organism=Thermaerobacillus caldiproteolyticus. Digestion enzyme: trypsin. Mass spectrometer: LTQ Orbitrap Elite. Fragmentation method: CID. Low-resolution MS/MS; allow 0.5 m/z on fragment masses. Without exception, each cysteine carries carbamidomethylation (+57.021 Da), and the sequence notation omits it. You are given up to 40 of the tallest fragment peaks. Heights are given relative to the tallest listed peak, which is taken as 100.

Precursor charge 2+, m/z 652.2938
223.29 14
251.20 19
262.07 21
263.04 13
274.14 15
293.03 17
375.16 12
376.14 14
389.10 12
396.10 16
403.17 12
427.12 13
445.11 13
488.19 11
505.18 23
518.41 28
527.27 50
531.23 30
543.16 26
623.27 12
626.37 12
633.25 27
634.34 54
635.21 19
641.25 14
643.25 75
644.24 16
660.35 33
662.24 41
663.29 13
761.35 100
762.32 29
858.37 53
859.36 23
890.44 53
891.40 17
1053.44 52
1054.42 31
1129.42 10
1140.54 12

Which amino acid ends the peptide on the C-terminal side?
Arginine (R)

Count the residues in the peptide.
Residue count: 10.

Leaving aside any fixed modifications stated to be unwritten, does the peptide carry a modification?
None.

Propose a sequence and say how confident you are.
YSYETEQEVR - near certain, 99%

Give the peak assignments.
274.14: y2+, 403.17: y3+, 531.23: y4+, 660.35: y5+, 761.35: y6+, 890.44: y7+, 1053.44: y8+, 527.27: y8++, 1140.54: y9+, 251.20: b2+, 543.16: b4+, 1129.42: b9+, 518.41: y8-H2O++, 396.10: b3-H2O+, 643.25: parent-H2O++, 762.32: y6+ isotope, 891.40: y7+ isotope, 1054.42: y8+ isotope